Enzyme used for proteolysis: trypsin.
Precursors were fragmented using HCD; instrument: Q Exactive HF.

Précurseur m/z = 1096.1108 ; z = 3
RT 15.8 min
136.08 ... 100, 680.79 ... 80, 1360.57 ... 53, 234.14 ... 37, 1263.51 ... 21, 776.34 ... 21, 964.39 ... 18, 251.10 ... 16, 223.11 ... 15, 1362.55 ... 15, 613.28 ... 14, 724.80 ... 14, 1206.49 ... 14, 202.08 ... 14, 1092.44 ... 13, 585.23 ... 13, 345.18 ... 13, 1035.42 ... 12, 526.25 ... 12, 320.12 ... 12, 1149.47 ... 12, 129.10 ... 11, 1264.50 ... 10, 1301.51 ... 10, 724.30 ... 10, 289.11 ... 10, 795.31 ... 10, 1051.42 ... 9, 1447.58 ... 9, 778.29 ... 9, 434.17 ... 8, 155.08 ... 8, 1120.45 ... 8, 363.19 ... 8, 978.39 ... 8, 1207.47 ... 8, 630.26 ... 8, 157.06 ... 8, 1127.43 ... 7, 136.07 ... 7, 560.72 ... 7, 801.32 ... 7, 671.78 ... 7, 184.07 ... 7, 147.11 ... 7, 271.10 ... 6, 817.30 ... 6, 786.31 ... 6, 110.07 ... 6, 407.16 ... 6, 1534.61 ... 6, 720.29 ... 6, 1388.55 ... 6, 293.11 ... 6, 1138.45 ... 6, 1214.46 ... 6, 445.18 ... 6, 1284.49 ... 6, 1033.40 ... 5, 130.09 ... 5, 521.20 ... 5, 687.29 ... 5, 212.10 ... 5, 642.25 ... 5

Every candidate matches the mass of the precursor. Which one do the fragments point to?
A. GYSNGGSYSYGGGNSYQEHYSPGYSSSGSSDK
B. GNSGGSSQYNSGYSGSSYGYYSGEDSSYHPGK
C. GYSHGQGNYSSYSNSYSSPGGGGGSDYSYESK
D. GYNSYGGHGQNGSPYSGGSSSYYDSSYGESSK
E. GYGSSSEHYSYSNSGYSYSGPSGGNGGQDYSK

GYSHGQGNYSSYSNSYSSPGGGGGSDYSYESK, choice C.

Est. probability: 0.99
Fragment ions: 147.11 is y1 +K, 234.14 is y2 +S, 363.19 is y3 +E, 526.25 is y4 +Y, 613.28 is y5 +S, 776.34 is y6 +Y, 978.39 is y8 +SD, 1035.42 is y9 +G, 1092.44 is y10 +G, 1149.47 is y11 +G, 1206.49 is y12 +G, 1263.51 is y13 +G, 1360.57 is y14 +P, 680.79 is y14++, 1447.58 is y15 +S, 724.30 is y15++, 1534.61 is y16 +S, 445.18 is b4, 630.26 is b6 +GQ, 687.29 is b7 +G, 801.32 is b8 +N, 964.39 is b9 +Y, 1051.42 is b10 +S, 1138.45 is b11 +S, 1301.51 is b12 +Y, 1388.55 is b13 +S, 795.31 is b15++ +NS, 129.10 is y1-H2O, 130.09 is y1-NH3, 345.18 is y3-H2O, 671.78 is y14-H2O++, 1033.40 is b10-H2O, 1120.45 is b11-H2O, 560.72 is b11-H2O++, 1284.49 is b12-NH3, 642.25 is b12-H2O++, 786.31 is b15-H2O++, 155.08 is internal-PG, 184.07 is internal-SN-H2O, 202.08 is internal-SN, 212.10 is internal-PGG, 223.11 is internal-YS-CO, 251.10 is internal-YS, 271.10 is internal-SNS-H2O, 289.11 is internal-SNS, 293.11 is internal-YE, 110.07 is imm H, 136.08 is imm Y, 724.80 is y15++ M+1